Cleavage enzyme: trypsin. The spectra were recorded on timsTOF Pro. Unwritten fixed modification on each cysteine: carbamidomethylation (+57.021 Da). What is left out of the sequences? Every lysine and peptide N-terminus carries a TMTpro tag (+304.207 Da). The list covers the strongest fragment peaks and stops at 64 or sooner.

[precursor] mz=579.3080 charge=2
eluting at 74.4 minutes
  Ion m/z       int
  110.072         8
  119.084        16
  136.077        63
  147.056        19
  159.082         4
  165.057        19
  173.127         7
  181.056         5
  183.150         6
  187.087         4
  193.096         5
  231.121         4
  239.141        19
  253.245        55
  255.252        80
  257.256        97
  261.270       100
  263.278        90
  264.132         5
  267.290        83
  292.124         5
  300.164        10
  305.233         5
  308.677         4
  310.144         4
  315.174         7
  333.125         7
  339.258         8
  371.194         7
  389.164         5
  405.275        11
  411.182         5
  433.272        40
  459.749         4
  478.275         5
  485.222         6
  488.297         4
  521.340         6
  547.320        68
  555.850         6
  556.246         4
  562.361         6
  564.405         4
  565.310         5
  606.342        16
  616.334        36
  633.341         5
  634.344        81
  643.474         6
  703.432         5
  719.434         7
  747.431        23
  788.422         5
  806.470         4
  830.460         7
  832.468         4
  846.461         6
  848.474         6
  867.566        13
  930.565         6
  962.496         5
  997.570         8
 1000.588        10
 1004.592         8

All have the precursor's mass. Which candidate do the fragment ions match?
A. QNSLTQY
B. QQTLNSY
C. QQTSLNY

A = QNSLTQY. Tally of matched b and y ions: 7 for A, 1 for B and 1 for C.

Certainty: 0.90
Fragment annotation: imm(Y) (136.077); y2 (310.144); a1 (405.275); y3 (411.182); b1 (433.272); b2 (547.320); a3 (606.342); b3-H2O (616.334); b3 (634.344); a4 (719.434); b4 (747.431); b5-H2O (830.460); b5 (848.474)